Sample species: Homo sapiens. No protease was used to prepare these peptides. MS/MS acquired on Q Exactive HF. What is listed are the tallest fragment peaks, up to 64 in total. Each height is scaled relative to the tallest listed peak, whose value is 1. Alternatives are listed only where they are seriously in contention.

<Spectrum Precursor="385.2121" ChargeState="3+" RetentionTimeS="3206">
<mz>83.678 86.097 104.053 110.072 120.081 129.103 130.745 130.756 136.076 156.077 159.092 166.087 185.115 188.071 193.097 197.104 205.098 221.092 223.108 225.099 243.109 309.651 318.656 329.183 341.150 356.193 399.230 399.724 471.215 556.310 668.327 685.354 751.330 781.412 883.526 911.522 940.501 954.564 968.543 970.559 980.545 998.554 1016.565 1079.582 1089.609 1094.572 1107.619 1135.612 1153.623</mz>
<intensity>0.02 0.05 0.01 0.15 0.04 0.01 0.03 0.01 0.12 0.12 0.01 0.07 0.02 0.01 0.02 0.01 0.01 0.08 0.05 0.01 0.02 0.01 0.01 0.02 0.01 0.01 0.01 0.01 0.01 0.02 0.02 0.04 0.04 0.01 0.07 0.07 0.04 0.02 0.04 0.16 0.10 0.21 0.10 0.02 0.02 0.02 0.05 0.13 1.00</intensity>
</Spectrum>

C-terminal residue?
Histidine, symbol H.

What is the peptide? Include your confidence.
GRWREILSH
How sure: 0.99

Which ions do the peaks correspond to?
156.08 [y1], 243.11 [y2], 356.19 [y3], 940.50 [y7], 556.31 [b4], 685.35 [b5], 399.72 [b6++], 911.52 [b7], 998.55 [b8], 225.10 [y2-H2O], 1079.58 [y8-NH3], 197.10 [b2-NH3], 668.33 [b5-NH3], 781.41 [b6-NH3], 980.55 [b8-H2O], 883.53 [a7], 970.56 [a8], 1153.62 [prec], 86.10 [immonium L/I], 110.07 [immonium H], 159.09 [immonium W]